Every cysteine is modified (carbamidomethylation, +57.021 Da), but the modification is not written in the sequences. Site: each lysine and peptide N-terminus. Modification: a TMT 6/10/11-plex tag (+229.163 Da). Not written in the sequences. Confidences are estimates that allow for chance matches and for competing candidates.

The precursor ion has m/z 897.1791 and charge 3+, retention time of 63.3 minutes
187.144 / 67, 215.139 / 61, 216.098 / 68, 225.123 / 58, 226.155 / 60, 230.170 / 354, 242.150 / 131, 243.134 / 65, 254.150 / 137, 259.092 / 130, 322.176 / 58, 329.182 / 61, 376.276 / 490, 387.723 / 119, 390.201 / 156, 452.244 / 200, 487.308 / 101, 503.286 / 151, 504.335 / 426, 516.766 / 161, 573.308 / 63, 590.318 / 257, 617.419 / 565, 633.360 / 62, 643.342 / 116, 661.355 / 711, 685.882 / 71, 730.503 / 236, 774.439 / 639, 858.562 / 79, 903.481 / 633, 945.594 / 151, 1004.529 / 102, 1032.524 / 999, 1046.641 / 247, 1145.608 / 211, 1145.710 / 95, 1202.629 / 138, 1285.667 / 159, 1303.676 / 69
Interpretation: CLSALEELGTLQVTSQILQK, 0.99
Modified residues: only the fixed ones; Chemical formula: C112[13C]8H207N27[15N]2O37S; Calculated mass: 2688.5137 Da; Precursor mass error: +0.6 ppm; Bond coverage: 18 of 19; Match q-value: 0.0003; Observed mass: 2688.515 Da
Marked peaks: 376.28 = y1; 504.34 = y2; 617.42 = y3; 730.50 = y4; 858.56 = y5; 945.59 = y6; 1046.64 = y7; 1145.71 = y8; 390.20 = b1; 503.29 = b2; 590.32 = b3; 661.36 = b4; 774.44 = b5; 903.48 = b6; 1032.52 = b7; 1145.61 = b8; 1202.63 = b9; 1303.68 = b10; 487.31 = y2-NH3; 643.34 = b4-H2O; 1285.67 = b10-H2O; 633.36 = a4; 1004.53 = a7; 187.14 = int. TL-CO; 215.14 = int. TL; 216.10 = int. SQ; 225.12 = int. LE-H2O; 242.15 = int. LQ; 243.13 = int. LE; 259.09 = int. EE; 329.18 = int. QVT; 230.17 = cleaved tag

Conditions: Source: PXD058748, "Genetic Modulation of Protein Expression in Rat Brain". The sample material stems from Rattus norvegicus. Protease: trypsin. Fragmentation by HCD; spectra measured on Orbitrap Fusion.